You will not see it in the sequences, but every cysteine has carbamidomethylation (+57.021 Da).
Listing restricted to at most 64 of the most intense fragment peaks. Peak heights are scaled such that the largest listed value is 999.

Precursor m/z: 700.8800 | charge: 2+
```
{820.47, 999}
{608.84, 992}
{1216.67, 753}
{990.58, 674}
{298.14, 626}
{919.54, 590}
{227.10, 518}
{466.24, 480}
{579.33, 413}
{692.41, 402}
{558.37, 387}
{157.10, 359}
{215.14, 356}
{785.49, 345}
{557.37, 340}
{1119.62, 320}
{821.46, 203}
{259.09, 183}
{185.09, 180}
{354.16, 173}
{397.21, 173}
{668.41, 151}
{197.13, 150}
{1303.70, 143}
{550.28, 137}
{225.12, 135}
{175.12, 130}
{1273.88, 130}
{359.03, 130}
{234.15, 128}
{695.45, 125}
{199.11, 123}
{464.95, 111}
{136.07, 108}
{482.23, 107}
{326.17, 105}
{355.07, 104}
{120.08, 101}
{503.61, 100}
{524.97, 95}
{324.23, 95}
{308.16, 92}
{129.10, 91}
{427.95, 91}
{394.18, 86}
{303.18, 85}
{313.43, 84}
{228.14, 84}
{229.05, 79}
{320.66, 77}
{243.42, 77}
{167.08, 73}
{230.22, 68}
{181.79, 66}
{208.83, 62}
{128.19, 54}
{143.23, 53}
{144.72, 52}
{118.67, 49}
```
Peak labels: 175.12: y1 +R, 303.18: y2 +Q, 466.24: y3 +Y, 579.33: y4 +L, 692.41: y5 +I, 820.47: y6 +Q, 919.54: y7 +V, 990.58: y8 +A, 1119.62: y9 +E, 1216.67: y10 +P, 608.84: y10 2+, 1303.70: y11 +S, 185.09: b2 +PS, 482.23: b5 +PEA, 167.08: b2-H2O, 157.10: a2, 199.11: internal PE-CO, 227.10: internal PE, 228.14: internal VQ, 298.14: internal PEA, 397.21: internal PEAV, 136.07: imm(Y)
Ranking:
* PSPEAVQILYQR (99%)
PTMs: none | Error: -0.4 ppm | Share of listed intensity explained: 63% | Bond coverage: 11 of 11 | Measured neutral mass: 1399.745 Da | Order not shown by the fragments: none

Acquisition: The analysed material came from Homo sapiens. Tandem mass spectra were obtained by HCD.